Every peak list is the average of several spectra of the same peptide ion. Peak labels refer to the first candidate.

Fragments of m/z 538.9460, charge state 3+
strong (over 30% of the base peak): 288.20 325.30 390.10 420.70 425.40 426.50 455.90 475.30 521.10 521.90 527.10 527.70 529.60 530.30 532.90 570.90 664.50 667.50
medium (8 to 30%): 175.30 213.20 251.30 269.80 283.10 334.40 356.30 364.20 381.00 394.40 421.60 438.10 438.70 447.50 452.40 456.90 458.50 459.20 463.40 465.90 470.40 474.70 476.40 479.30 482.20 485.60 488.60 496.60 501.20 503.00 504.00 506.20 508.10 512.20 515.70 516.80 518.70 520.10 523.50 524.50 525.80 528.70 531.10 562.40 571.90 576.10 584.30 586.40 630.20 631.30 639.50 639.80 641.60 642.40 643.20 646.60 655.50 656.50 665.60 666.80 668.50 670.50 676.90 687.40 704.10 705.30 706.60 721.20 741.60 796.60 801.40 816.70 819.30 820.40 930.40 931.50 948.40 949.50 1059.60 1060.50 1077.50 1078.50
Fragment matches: 175.30 y1, 288.20 y2, 425.40 y3, 455.90 y7(2+), 474.70 b8(2+), 475.30 b4, 476.40 b4 iso1, 530.30 b9-18(2+), 532.90 parent-18(3+), 570.90 y9(2+), 639.50 y10(2+), 664.50 b11(2+), 667.50 y5, 668.50 y5 iso1, 705.30 b6, 721.20 b12(2+), 796.60 y6, 819.30 b7, 948.40 b8, 949.50 b8 iso1, 1077.50 b9, 1078.50 b9 iso1
Match: Q[-17.0265]LLHTENEELHIR
Conf.: confident
Alternative assignments: none
PTMs: cyclisation to pyroglutamate on Q1 | Formula: C70H111N21O23 | Theoretical neutral mass: 1613.8162 Da | Backbone bonds with an ion: 9 of 12 | Source protein: Sporulation-specific protein 15 (spo15, Q10411) | Protein's organism: Schizosaccharomyces pombe

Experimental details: The analysed material came from Schizosaccharomyces pombe. Fragmentation was done with CID. Fragment tolerance: 0.5 m/z.